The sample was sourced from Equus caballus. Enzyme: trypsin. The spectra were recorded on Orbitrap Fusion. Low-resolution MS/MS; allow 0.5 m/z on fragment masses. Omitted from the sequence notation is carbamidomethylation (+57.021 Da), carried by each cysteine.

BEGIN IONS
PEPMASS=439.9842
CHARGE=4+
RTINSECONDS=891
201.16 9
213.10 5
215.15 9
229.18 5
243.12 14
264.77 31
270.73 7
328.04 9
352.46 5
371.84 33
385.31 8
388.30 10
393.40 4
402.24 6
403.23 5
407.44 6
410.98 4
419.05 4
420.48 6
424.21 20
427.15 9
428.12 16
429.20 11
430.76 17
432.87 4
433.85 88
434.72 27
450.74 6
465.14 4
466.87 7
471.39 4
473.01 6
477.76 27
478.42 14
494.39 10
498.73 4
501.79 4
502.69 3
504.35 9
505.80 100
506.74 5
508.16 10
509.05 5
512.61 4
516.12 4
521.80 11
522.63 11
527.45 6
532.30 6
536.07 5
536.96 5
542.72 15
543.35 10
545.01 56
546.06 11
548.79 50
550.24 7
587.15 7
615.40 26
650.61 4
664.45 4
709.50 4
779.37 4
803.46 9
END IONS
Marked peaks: 505.80 y14+++, 548.79 y15+++ or b10-H2O++, 371.84 y7++, 264.77 y5++, 477.76 y9++, 615.40 b11++, 243.12 b2, 508.16 b9++, 803.46 b7, 450.74 b8++, 527.45 y10++
Peptide call: IEGEM[Oxidation]KVPDVDVKGPK
Certainty: 99%
Mods: oxidation on M5; Formula: C76H129N19O26S; Calculated mass: 1755.9077 Da; Bond coverage: 6 of 15; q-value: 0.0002; Source protein: AHNAK nucleoprotein (AHNAK, A0A3Q2HJF2); Order taken from the database: I1-E2, G3-K6, V10-D11, V12-K16